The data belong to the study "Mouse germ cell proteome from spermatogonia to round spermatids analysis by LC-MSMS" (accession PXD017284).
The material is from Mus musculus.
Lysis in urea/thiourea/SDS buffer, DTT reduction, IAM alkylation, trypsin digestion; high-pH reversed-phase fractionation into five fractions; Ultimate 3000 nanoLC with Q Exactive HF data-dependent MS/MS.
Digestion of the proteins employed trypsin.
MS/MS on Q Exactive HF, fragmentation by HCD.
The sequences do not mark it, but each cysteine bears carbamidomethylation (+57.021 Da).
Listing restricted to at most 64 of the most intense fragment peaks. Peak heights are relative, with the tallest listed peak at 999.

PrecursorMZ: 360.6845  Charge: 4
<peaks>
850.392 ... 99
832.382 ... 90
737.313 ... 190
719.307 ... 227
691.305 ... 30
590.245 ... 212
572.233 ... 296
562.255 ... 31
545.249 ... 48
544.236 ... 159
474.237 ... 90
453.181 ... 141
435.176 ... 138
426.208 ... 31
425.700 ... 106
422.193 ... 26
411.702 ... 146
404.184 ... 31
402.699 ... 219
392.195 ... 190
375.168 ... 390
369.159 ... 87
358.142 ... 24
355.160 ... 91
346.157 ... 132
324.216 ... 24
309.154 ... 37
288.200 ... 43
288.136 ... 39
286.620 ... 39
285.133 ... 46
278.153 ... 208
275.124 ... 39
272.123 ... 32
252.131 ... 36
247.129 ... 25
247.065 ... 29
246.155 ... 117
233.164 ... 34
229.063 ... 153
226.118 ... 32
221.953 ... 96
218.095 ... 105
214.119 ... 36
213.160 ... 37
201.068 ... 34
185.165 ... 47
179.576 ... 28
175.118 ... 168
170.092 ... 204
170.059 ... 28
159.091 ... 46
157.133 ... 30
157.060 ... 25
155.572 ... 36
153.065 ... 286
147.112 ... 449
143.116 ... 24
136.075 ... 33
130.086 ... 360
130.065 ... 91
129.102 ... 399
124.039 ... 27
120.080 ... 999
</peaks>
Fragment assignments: 120.080 -> immonium F, 129.102 -> y1-H2O+, 130.086 -> y1-NH3+, 147.112 -> y1+, 159.091 -> immonium W, 185.165 -> internal LV-CO, 213.160 -> internal LV, 214.119 -> internal VN, 218.095 -> b3-H2O++, 247.129 -> internal HH-CO, 275.124 -> internal HH, 278.153 -> y2+, 285.133 -> internal HF, 286.620 -> b4-H2O++, 288.136 -> a2+, 369.159 -> b5++, 375.168 -> y3-NH3+, 392.195 -> y3+, 422.193 -> internal HHF, 425.700 -> b6++, 435.176 -> b3-H2O+, 453.181 -> b3+, 474.237 -> y4-NH3+, 572.233 -> b4-H2O+, 590.245 -> b4+, 719.307 -> b5-H2O+, 737.313 -> b5+, 832.382 -> b6-H2O+, 850.392 -> b6+
Potential peptides:
  EWHHFLVVNMK | 99%
Calculated mass: 1438.7180 Da; Cleavages seen: 7 of 10; Precursor neutral mass: 1438.709 Da; Order not shown by the fragments: E1-H3